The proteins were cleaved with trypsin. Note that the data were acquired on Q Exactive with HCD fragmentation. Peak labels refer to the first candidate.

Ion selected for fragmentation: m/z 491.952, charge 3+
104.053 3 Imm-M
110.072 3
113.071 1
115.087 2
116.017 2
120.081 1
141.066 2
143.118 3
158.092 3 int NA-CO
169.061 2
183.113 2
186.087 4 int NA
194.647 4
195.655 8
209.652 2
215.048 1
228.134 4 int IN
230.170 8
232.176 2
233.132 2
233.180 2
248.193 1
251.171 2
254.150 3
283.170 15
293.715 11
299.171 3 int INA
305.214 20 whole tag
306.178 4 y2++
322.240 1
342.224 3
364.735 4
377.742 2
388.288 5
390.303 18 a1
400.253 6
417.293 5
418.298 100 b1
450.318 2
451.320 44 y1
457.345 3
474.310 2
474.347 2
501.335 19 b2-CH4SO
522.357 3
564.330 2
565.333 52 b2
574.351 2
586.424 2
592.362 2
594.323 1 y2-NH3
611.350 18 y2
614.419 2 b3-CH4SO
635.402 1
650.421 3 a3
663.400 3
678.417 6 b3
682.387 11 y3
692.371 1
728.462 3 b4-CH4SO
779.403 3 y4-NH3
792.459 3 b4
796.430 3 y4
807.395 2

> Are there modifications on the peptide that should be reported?
Yes, record a TMTpro tag on the N-terminus, oxidation on M2, carbamidomethylation on C6 and a TMTpro tag on K7.

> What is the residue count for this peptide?
7 residues.

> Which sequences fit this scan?
[+304.2071]-IM[+15.9949]INAC[+57.0215]K[+304.2071]
How sure: confident
Runners-up: none found

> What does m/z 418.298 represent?
m/z 418.298 corresponds to b1, i.e. the first residue (I), charge 1+.